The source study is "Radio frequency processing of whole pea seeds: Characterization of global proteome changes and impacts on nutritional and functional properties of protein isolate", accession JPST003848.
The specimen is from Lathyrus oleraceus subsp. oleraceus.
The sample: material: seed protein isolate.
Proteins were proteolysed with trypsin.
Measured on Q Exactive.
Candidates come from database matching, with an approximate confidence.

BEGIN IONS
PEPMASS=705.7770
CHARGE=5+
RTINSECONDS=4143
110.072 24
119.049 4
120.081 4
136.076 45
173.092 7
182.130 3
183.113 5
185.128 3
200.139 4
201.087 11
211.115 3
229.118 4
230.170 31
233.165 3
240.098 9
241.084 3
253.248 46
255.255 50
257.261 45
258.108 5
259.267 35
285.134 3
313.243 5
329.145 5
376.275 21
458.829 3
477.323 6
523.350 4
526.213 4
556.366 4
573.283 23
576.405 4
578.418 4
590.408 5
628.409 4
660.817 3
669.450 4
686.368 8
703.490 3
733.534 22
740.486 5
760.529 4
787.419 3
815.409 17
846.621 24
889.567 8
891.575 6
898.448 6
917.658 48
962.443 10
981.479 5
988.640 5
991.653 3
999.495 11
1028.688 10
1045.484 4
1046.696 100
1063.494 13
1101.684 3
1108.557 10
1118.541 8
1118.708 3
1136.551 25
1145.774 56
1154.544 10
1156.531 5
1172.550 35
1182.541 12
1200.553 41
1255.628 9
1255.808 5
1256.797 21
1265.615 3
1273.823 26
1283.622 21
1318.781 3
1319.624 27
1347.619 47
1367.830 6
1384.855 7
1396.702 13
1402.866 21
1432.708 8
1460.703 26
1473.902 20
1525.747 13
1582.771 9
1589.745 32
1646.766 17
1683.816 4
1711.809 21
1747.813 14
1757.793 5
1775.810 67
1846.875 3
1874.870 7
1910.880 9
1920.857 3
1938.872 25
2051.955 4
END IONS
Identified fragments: y(1) = 376.275 | y(2) = 733.534 | y(3) = 846.621 | y(4) = 917.658 | y(5) = 1046.696 | y(6) = 1145.774 | y(7) = 1273.823 | y(8) = 1402.866 | y(9) = 1473.902 | b(3) = 573.283 | b(4) = 686.368 | b(5) = 815.409 | b(6) = 962.443 | b(7) = 1063.494 | b(8) = 1200.553 | b(9) = 1347.619 | b(10) = 1460.703 | b(11) = 1589.745 | b(12) = 1646.766 | b(13) = 1775.810 | b(14) = 1938.872 | b(15) = 2051.955 | y(5)-H2O = 1028.688 | y(7)-H2O = 1255.808 | y(7)-NH3 = 1256.797 | y(7)-H2O++ = 628.409 | y(8)-H2O = 1384.855 | b(6)-CH4SO = 898.448 | b(7)-CH4SO = 999.495 | b(7)-H2O = 1045.484 | b(8)-CH4SO = 1136.551 | b(8)-H2O = 1182.541 | b(9)-CH4SO = 1283.622 | b(10)-CH4SO = 1396.702 | b(11)-CH4SO = 1525.747 | b(12)-CH4SO = 1582.771 | b(13)-CH4SO = 1711.809 | b(13)-H2O = 1757.793 | b(14)-CH4SO = 1874.870 | b(14)-H2O = 1920.857 | a(5) = 787.419 | a(8) = 1172.550 | a(9) = 1319.624 | a(10) = 1432.708 | a(13) = 1747.813 | a(14) = 1910.880 | internal AE-CO = 173.092 | internal LA = 185.128 | internal AE = 201.087 | internal DL = 229.118 | internal EQ-H2O = 240.098 | internal EQ = 258.108 | internal HF = 285.134 | internal AEQ = 329.145 | immonium H = 110.072 | immonium F = 120.081 | immonium Y = 136.076 | tag ion = 230.170
Peptide: [TMT6plex]-NNDLEM[Oxidation]THFIEGEYLAEQVEAIK[TMT6plex]K[TMT6plex] (confidence 99%)
Modifications: a TMT 6/10/11-plex tag on the N-terminus, oxidation on M6, a TMT 6/10/11-plex tag on K23 and a TMT 6/10/11-plex tag on K24
Elemental formula: C148[13C]12H253N34[15N]3O49S
Mass error: +0.3 ppm
Intensity explained: 76%
Bond coverage: 21 of 23
Neutral mass: 3523.849 Da